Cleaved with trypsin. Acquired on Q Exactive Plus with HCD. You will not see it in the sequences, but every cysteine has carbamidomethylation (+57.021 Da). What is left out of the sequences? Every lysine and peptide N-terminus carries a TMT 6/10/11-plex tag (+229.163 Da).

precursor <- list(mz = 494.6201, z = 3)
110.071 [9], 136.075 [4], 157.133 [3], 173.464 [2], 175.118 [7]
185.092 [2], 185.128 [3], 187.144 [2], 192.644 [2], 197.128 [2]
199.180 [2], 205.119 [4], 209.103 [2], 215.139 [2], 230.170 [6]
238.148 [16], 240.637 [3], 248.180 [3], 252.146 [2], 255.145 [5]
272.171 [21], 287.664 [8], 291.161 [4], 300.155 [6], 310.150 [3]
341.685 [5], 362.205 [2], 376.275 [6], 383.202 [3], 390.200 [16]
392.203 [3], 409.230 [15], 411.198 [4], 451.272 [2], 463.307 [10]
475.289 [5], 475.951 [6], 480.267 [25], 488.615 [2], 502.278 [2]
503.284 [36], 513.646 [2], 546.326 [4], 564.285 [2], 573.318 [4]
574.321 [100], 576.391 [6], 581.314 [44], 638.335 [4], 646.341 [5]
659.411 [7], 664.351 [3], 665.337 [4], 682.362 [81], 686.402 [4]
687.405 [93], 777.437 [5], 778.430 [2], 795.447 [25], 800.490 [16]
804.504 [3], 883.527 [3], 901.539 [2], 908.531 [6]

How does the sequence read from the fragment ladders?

The precursor ion at m/z 494.6201 carries charge 3+, so its neutral mass is 1480.838 Da.

y series, C-terminal residue first, counted from water plus a proton (19.018):
y1 175.118: +156.100 = R
y2 272.171: +97.053 = P
y3 409.230: +137.059 = H
y4 480.267: +71.037 = A
y5 581.314: +101.047 = T
y6 682.362: +101.048 = T
y7 795.447: +113.085 = L/I
y8 908.531: +113.084 = L/I
Remainder from the last y ion to MH+: 573.31 = an open gap

With a proton (1.007) as the starting point, the b ladder from the N-terminus reads:
b1 390.200: +389.193 = C(+57.02) with the terminal +229.16
b2 503.284: +113.084 = L/I
b3 574.321: +71.037 = A
b4 687.405: +113.084 = L/I
b5 800.490: +113.085 = L/I
b6 901.539: +101.049 = T

The assignment is CIALLTTAHPR, and calculation gives its mass as 1480.839 Da. The masses do not tell L from I, so that choice is not read from the ladders.

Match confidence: 0.99
Matched peaks:
* 574.321 = b3
* 687.405 = b4
* 682.362 = y6
* 581.314 = y5
* 503.284 = b2
* 480.267 = y4
* 795.447 = y7
* 272.171 = y2
* 390.200 = b1
* 800.490 = b5
* 409.230 = y3
* 110.071 = imm H
* 659.411 = a4
* 175.118 = y1
* 908.531 = y8
* 230.170 = tag ion
* 777.437 = y7-18
* 341.685 = y6^2
* 475.289 = a2
* 255.145 = y2-17
* 411.198 = TTAH internal
* 665.337 = y6-17
* 546.326 = a3
* 205.119 = y3^2
* 291.161 = y5^2
* 310.150 = TAH internal
* 157.133 = IA-28 internal
* 883.527 = b6-18
* 392.203 = y3-17
* 664.351 = y6-18
* 240.637 = y4^2
* 185.128 = IA internal
* 901.539 = b6
* 215.139 = LT internal
* 362.205 = a1
* 209.103 = AH internal
* 564.285 = y5-17
* 197.128 = LT-18 internal
* 187.144 = LT-28 internal
* 488.615 = p-18^3